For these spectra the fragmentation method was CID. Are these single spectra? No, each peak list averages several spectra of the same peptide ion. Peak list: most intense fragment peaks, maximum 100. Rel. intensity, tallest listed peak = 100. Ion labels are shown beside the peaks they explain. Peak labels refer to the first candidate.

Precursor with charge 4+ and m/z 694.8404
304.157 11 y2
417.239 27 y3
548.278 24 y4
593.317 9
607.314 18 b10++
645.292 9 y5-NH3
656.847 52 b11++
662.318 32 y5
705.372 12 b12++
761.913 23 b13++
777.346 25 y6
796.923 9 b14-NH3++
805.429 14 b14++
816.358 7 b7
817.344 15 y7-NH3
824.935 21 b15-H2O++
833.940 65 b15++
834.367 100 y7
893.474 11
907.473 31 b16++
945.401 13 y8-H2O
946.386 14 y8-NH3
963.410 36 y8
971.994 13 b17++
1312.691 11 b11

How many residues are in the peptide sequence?
A total of 24 residues.

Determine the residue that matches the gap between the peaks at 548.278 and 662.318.
The two peaks differ by 114.040; this matches asparagine (N), residue mass 114.043.

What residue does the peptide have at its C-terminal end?
R = arginine.

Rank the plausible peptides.
(+42.01)-VGYNPDKIHFVPISGFEGDNMIER 0.85; alternatively VGYNPDK(+42.01)IHFVPISGFEGDNMIER 0.10

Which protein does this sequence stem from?
Elongation factor 1-alpha (EF1A, Q41803), residues 181 to 204.

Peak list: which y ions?
y2, y3, y4, y5, y6, y7 and y8.